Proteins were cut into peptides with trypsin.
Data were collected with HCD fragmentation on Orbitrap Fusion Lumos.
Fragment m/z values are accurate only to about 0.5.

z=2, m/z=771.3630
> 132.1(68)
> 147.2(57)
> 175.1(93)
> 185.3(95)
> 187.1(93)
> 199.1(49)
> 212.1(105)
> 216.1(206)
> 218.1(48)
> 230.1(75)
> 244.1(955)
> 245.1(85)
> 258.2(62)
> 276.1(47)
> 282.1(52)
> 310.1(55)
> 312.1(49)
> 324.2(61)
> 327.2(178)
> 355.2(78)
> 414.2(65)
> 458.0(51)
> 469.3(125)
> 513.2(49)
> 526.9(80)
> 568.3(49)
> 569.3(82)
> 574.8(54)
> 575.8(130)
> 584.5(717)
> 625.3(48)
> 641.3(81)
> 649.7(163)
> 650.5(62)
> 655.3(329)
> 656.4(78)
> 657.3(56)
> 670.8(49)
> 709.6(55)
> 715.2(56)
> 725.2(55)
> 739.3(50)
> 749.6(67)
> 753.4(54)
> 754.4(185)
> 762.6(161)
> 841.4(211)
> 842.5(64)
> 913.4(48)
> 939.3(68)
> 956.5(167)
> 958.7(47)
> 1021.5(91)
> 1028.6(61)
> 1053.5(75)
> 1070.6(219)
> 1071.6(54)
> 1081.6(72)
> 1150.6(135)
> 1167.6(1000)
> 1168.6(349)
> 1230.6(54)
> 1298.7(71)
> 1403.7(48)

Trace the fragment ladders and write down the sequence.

With a charge of 2+, the precursor at m/z 771.3630 amounts to 1540.711 Da as a neutral molecule.

Stepping through the y ions from the C-terminus, beginning from water plus a proton (19.018):
y1 147.2: +128.2 = K/Q
y2 218.1: +70.9 = A
y3 355.2: +137.1 = H
y4 469.3: +114.1 = N
y? 655.3: +186.0 = a gap that may be W, or A + D, or E + G, or S + V (this step gives no order)
y? 754.4: +99.1 = V
y? 841.4: +87.0 = S
y? 956.5: +115.1 = D
y? 1070.6: +114.1 = N
y? 1167.6: +97.0 = P
y? 1298.7: +131.1 = M
Remaining mass between the last y ion and MH+: 243.0 = a gap that may be D + K/Q, or E + N, or G + W, or R + S (this step gives no order)

That gives [243.0]MPNDSV[186.0]NHA(K/Q); these steps do not settle the rest.

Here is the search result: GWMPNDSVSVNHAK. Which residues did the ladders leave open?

243.0: GW, 243.101 by calculation
186.0: SV, 186.100 by calculation
Peptide mass: 1540.709 Da (calculated).

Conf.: 0.99
Marked peaks: 1167.6: y11, 244.1: b2, 584.5: y11^2, 1168.6: y11 iso1, 655.3: y6, 1070.6: y10, 841.4: y8, 216.1: a2, 754.4: y7, 956.5: y9, 649.7: y12^2, 762.6: parent-H2O^2, 1150.6: y11-NH3, 469.3: y4, 569.3: b5-NH3, 641.3: y12-H2O^2 or y12-NH3^2, 656.4: y6 iso1, 355.2: y3, 1053.5: y10-NH3, 1298.7: y12, 842.5: y8 iso1, 147.2: y1, 1071.6: y10 iso1, 218.1: y2